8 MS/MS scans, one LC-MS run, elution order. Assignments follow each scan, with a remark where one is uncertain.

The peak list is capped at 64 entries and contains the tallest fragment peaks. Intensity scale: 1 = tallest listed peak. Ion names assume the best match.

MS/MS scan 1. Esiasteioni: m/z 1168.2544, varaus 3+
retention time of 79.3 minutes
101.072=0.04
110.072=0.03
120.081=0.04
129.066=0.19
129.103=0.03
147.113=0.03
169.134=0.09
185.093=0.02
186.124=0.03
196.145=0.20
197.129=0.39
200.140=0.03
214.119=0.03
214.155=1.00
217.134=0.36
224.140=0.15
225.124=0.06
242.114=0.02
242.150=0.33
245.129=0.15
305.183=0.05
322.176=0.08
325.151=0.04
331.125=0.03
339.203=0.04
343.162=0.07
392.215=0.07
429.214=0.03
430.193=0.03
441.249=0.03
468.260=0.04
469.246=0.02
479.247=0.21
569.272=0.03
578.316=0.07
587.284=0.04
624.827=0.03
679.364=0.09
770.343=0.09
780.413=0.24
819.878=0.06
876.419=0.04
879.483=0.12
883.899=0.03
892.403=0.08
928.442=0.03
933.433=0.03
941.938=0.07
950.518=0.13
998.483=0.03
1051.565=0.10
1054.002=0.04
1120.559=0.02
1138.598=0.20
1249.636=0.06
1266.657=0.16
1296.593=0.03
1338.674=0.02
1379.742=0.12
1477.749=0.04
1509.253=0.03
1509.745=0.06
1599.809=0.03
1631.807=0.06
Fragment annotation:
* 147.113 = y1
* 305.183 = y3
* 392.215 = y4
* 479.247 = y5
* 578.316 = y6
* 679.364 = y7
* 780.413 = y8
* 879.483 = y9
* 950.518 = y10
* 1051.565 = y11
* 1138.598 = y12
* 1266.657 = y13
* 1379.742 = y14
* 1509.253 = y30^2+
* 242.150 = b2
* 339.203 = b3
* 129.103 = y1-18
* 1249.636 = y13-17
* 624.827 = y13-18^2+
* 224.140 = b2-18
* 225.124 = b2-17
* 322.176 = b3-17
* 468.260 = b4-18
* 469.246 = b4-17
* 1054.002 = b20-17^2+
* 101.072 = a1
* 214.155 = a2
* 185.093 = internal-PS
* 217.134 = internal-PF-28
* 242.114 = internal-PSG
* 245.129 = internal-PF
* 343.162 = internal-PSGT
* 429.214 = internal-PFPS
* 587.284 = internal-PFPSGT
* 110.072 = immonium H
* 120.081 = immonium F
* 1509.745 = y30^2+ iso1
Shortlist:
1. QIPFPSGTPLHANSM[Oxidation]VSEN[Deamidated]VIQSTAVTTVSSGTK, outside chance, 35%
2. QIPFPSGTPLHAN[Deamidated]SM[Oxidation]VSENVIQSTAVTTVSSGTK, outside chance, 35%
3. QIPFPSGTPLHANSM[Oxidation]VSENVIQSTAVTTVSSGTK selected as M+1, outside chance, 5%
4. something else, outside chance, 25%

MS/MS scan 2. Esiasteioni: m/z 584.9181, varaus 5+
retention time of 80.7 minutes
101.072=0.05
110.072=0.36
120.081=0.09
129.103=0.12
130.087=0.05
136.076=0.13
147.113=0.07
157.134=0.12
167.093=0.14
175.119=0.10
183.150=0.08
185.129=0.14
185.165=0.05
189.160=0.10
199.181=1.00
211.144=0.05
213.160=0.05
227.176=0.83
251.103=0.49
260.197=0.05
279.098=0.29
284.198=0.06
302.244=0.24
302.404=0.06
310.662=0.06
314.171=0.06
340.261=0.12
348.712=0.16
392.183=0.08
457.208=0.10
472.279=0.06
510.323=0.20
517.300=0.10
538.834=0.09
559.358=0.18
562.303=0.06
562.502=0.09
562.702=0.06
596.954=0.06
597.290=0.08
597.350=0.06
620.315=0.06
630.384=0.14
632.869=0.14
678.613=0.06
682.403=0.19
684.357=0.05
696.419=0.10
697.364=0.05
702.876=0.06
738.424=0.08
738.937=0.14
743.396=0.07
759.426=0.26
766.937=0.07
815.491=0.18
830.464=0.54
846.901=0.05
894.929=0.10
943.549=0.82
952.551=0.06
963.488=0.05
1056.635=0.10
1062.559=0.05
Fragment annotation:
* 175.119 = y1
* 559.358 = y5
* 696.419 = y6
* 348.712 = y6^2+
* 510.323 = y9^2+
* 738.424 = y13^2+
* 211.144 = b2
* 562.303 = b11^2+
* 183.150 = a2
* 101.072 = immonium Q
* 110.072 = immonium H
* 120.081 = immonium F
* 136.076 = immonium Y
Shortlist:
1. LPGSIQHVYGAQH[Carbamidomethyl]PPFDPLLHGTLLR, outside chance, 20%
2. LPGSIQH[Carbamidomethyl]VYGAQHPPFDPLLHGTLLR, outside chance, 10%
3. something else, favoured, 70%

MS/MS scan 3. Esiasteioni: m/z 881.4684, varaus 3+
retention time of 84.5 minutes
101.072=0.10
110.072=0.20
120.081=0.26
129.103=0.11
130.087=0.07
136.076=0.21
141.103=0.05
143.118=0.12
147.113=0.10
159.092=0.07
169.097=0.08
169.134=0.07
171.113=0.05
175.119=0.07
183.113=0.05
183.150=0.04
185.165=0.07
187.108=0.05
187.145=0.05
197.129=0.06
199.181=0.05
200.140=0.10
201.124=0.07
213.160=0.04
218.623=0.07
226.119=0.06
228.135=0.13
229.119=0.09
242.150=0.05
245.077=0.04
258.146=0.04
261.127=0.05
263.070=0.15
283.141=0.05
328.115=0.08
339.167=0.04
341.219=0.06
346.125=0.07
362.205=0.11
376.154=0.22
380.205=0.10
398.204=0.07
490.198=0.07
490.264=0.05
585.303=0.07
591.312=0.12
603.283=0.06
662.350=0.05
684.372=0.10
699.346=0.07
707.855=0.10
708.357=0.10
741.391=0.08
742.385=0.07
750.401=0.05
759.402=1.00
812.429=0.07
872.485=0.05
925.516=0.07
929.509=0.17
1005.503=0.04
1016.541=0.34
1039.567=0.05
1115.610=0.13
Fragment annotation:
* 147.113 = y1
* 362.205 = y3
* 490.264 = y4
* 591.312 = y5
* 662.350 = y6
* 759.402 = y7
* 380.205 = y7^2+
* 872.485 = y8
* 929.509 = y9
* 1016.541 = y10
* 1115.610 = y11
* 229.119 = b2
* 585.303 = b5
* 684.372 = b6
* 812.429 = b7
* 925.516 = b8
* 1039.567 = b9
* 707.855 = b12^2+
* 129.103 = y1-18
* 130.087 = y1-17
* 741.391 = y7-18
* 398.204 = b7-17^2+
* 699.346 = b12-17^2+
* 201.124 = a2
* 258.146 = a3
* 141.103 = internal-PA-28
* 143.118 = internal-GI-28
* 169.097 = internal-PA
* 171.113 = internal-GI
* 185.165 = internal-LV-28
* 187.108 = internal-VS
* 200.140 = internal-VQ-28
* 213.160 = internal-LV
* 228.135 = internal-VQ
* 242.150 = internal-QL
* 261.127 = internal-LM[Oxidation]
* 263.070 = internal-M[Oxidation]D
* 341.219 = internal-VQL
* 376.154 = internal-LM[Oxidation]D
* 490.198 = internal-NLM[Oxidation]D
* 101.072 = immonium Q
* 708.357 = b12^2+ iso1
Shortlist:
1. LN[Deamidated]GGK[GG]VQLNLM[Oxidation]DLVSGIPATQSQK, probable, 90%
Precursor error: +3.3 ppm; Explained intensity: 73%; Bonds covered: 17 of 23

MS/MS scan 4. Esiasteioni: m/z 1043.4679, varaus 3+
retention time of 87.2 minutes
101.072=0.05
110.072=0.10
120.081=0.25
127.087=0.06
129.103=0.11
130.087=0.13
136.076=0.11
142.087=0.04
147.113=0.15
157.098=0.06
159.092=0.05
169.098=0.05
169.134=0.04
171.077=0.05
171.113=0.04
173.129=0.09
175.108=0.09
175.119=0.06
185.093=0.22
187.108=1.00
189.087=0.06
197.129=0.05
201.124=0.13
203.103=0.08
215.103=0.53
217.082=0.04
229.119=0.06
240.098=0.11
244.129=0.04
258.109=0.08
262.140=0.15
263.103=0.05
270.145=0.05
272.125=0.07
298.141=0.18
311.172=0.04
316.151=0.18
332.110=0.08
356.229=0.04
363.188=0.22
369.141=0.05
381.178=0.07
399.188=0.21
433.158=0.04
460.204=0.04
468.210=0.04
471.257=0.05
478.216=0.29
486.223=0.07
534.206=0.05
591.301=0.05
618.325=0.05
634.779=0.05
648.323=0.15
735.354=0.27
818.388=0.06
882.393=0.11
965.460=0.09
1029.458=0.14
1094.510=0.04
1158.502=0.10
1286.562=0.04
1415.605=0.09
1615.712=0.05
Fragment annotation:
* 147.113 = y1
* 262.140 = y2
* 363.188 = y3
* 478.216 = y4
* 591.301 = y5
* 648.323 = y6
* 735.354 = y7
* 882.393 = y8
* 1029.458 = y9
* 1158.502 = y10
* 1286.562 = y11
* 1415.605 = y12
* 1615.712 = y14
* 215.103 = b2
* 316.151 = b3
* 129.103 = y1-18
* 130.087 = y1-17
* 244.129 = y2-18
* 460.204 = y4-18
* 818.388 = y8-64
* 965.460 = y9-64
* 1094.510 = y10-64
* 634.779 = y11-18^2+
* 298.141 = b3-18
* 399.188 = b4-18
* 486.223 = b5-18
* 187.108 = a2
* 171.077 = internal-TS-18
* 171.113 = internal-GI
* 173.129 = internal-VT-28
* 175.108 = internal-TT-28
* 185.093 = internal-TT-18
* 189.087 = internal-TS
* 201.124 = internal-VT
* 203.103 = internal-TT
* 217.082 = internal-SE
* 229.119 = internal-VE
* 240.098 = internal-EQ-18
* 258.109 = internal-EQ
* 263.103 = internal-DF
* 332.110 = internal-SED
* 356.229 = internal-K[GG]L
* 433.158 = internal-TSED
* 471.257 = internal-DK[GG]L
* 618.325 = internal-FDK[GG]L
* 101.072 = immonium Q
* 120.081 = immonium F
Shortlist:
1. DVTTSEDFFDK[GG]LTVEQEFM[Oxidation]SGIDTDK selected as M+1, secure, 99%
Explained intensity: 86%; Bonds covered: 15 of 25

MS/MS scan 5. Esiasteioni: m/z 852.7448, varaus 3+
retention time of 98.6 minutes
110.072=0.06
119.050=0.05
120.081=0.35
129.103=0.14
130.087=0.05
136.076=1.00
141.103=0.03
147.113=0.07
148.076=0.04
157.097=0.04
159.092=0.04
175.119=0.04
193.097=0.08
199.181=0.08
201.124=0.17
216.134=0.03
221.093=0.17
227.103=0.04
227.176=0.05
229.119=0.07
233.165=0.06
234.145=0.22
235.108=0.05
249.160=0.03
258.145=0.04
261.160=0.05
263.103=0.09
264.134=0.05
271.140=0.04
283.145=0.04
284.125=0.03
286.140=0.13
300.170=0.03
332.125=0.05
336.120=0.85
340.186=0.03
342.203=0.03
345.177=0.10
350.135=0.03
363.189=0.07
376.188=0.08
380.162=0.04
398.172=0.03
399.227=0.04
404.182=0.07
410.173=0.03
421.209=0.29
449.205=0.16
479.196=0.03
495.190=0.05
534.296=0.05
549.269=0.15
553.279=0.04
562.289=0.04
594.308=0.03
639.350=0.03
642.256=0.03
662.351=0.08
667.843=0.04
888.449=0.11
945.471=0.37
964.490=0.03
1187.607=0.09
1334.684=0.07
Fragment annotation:
* 147.113 = y1
* 234.145 = y2
* 363.189 = y3
* 549.269 = y4
* 662.351 = y5
* 888.449 = y7
* 945.471 = y8
* 1187.607 = y9
* 594.308 = y9^2+
* 1334.684 = y10
* 667.843 = y10^2+
* 221.093 = b2
* 336.120 = b3
* 449.205 = b4
* 562.289 = b5
* 129.103 = y1-18
* 130.087 = y1-17
* 216.134 = y2-18
* 345.177 = y3-18
* 193.097 = a2
* 421.209 = a4
* 534.296 = a5
* 199.181 = internal-II-28
* 201.124 = internal-DI-28
* 227.103 = internal-PE
* 227.176 = internal-II
* 229.119 = internal-DI
* 233.165 = internal-IF-28
* 235.108 = internal-FS
* 261.160 = internal-IF
* 263.103 = internal-FD
* 284.125 = internal-GPE
* 286.140 = internal-GDI
* 300.170 = internal-K[GG]G
* 332.125 = internal-DFS-18
* 340.186 = internal-PEL
* 342.203 = internal-DII
* 350.135 = internal-DFS
* 376.188 = internal-IFD
* 380.162 = internal-FSY-18
* 398.172 = internal-FSY
* 399.227 = internal-GDII
* 410.173 = internal-FDF
* 553.279 = internal-YFK[GG]
* 120.081 = immonium F
* 136.076 = immonium Y
* 159.092 = immonium W
Shortlist:
1. YGDIIFDFSYFK[GG]GPELWESK selected as M+1, secure, 99%
Explained intensity: 89%; Bonds covered: 13 of 19

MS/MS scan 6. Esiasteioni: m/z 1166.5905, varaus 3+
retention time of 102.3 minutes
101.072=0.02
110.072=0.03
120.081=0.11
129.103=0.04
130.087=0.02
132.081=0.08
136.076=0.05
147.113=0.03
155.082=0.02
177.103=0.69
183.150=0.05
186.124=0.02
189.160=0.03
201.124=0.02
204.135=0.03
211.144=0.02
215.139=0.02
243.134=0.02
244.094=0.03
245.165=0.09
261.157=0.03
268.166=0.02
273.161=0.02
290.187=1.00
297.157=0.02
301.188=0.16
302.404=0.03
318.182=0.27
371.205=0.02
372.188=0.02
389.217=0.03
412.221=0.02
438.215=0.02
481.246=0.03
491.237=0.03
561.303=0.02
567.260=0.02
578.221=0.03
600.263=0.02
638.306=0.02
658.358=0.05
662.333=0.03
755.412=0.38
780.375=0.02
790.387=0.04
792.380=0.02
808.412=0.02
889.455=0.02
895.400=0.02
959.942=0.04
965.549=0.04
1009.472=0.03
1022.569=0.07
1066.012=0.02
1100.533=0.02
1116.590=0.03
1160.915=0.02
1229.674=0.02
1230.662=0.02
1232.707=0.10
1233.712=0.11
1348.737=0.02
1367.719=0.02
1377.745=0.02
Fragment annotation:
* 147.113 = y1
* 204.135 = y2
* 301.188 = y3
* 1367.719 = y12
* 297.157 = b3
* 491.237 = b5
* 638.306 = b6
* 808.412 = b8
* 959.942 = b20^2+
* 1009.472 = b21^2+
* 1066.012 = b22^2+
* 129.103 = y1-18
* 130.087 = y1-17
* 186.124 = y2-18
* 412.221 = y4-18
* 1116.590 = y10-17
* 1100.533 = b23-18^2+
* 1160.915 = parent-17^3+
* 101.072 = immonium Q
* 110.072 = immonium H
* 120.081 = immonium F
Shortlist:
1. PAQGHFGISAATGGLADDHDVLSFLTFQLTEPGK, probable, 90%
Precursor error: +6.7 ppm; Explained intensity: 17%; Bonds covered: 10 of 33

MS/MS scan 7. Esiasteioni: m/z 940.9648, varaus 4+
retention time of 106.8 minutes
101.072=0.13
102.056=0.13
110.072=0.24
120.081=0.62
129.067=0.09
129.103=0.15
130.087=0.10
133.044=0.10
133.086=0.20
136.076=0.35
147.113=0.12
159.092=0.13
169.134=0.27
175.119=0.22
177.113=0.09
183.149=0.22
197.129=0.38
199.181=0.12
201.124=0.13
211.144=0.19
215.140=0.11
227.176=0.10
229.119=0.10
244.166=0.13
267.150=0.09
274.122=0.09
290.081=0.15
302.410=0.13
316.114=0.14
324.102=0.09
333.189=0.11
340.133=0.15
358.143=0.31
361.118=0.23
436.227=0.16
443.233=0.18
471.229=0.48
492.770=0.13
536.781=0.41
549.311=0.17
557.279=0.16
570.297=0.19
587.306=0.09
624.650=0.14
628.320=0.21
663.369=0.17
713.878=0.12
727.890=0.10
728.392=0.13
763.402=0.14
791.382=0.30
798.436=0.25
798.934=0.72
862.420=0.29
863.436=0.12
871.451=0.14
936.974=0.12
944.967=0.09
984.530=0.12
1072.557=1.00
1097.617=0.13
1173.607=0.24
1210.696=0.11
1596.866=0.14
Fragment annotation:
* 175.119 = y1
* 333.189 = y3
* 557.279 = y5
* 628.320 = y6
* 791.382 = y7
* 862.420 = y8
* 1072.557 = y10
* 536.781 = y10^2+
* 1173.607 = y11
* 587.306 = y11^2+
* 944.967 = y17^2+
* 197.129 = b2
* 871.451 = b8
* 436.227 = b8^2+
* 984.530 = b9
* 492.770 = b9^2+
* 1097.617 = b10
* 549.311 = b10^2+
* 1210.696 = b11
* 663.369 = b12^2+
* 727.890 = b13^2+
* 763.402 = b14^2+
* 798.934 = b15^2+
* 936.974 = b17^2+
* 169.134 = a2
* 183.149 = internal-PL-28
* 199.181 = internal-IL-28
* 201.124 = internal-ID-28
* 211.144 = internal-PL
* 215.140 = internal-LT
* 227.176 = internal-IL
* 229.119 = internal-ID
* 290.081 = internal-EC[Carbamidomethyl]
* 316.114 = internal-DEA
* 361.118 = internal-C[Carbamidomethyl]EA
* 102.056 = immonium E
* 110.072 = immonium H
* 120.081 = immonium F
* 133.044 = immonium C(cam)
* 136.076 = immonium Y
* 728.392 = b13^2+ iso1
Shortlist:
1. VPVGFFSHILIDEAAQ[Deamidated]M[Oxidation]LEC[Carbamidomethyl]EALTPLAYASHGTR, favoured, 80%
2. VPVGFFSHILIDEAAQM[Oxidation]LEC[Carbamidomethyl]EALTPLAYASHGTR selected as M+1, outside chance, 10%

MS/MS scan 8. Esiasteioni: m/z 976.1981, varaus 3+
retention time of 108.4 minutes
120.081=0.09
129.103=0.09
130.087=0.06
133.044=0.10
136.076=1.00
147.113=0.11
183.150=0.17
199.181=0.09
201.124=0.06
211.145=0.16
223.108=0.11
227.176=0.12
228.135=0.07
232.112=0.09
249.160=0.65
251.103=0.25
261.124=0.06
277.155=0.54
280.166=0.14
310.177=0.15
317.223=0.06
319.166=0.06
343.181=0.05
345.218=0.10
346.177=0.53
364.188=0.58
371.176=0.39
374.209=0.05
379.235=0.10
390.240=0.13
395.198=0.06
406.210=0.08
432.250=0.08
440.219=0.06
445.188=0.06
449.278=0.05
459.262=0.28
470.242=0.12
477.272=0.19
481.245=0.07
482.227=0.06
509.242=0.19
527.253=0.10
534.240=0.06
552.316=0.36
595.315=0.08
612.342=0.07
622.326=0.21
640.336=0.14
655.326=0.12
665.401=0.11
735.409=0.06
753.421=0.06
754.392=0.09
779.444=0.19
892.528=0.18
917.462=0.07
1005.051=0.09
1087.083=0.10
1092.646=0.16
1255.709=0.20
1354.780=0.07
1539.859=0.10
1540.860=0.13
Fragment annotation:
* 147.113 = y1
* 310.177 = y2
* 552.316 = y3
* 665.401 = y4
* 779.444 = y5
* 892.528 = y6
* 1092.646 = y8
* 1255.709 = y9
* 1354.780 = y10
* 1539.859 = y13
* 1005.051 = y17^2+
* 277.155 = b2
* 364.188 = b3
* 527.253 = b4
* 640.336 = b5
* 753.421 = b6
* 129.103 = y1-18
* 130.087 = y1-17
* 346.177 = b3-18
* 509.242 = b4-18
* 622.326 = b5-18
* 735.409 = b6-18
* 249.160 = a2
* 612.342 = a5
* 183.150 = internal-PL-28
* 199.181 = internal-LL-28
* 201.124 = internal-LS
* 211.145 = internal-PL
* 223.108 = internal-SY-28
* 227.176 = internal-LL
* 228.135 = internal-LN
* 251.103 = internal-SY
* 261.124 = internal-YP
* 371.176 = internal-PLC[Carbamidomethyl]
* 374.209 = internal-LYP
* 390.240 = internal-YLL
* 406.210 = internal-K[GG]Y
* 470.242 = internal-PLC[Carbamidomethyl]V
* 477.272 = internal-LSYL
* 534.240 = internal-YPLC[Carbamidomethyl]
* 133.044 = immonium C(cam)
* 136.076 = immonium Y
* 1540.860 = y13 iso1
Shortlist:
1. YLSYLLYPLC[Carbamidomethyl]VGGAVYSLLNIK[GG]YK selected as M+2, secure, 99%
Explained intensity: 82%; Bonds covered: 16 of 23

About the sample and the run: Taxonomy: Homo sapiens. The digesting enzyme was trypsin. The instrument was Q Exactive, and the fragmentation method was HCD.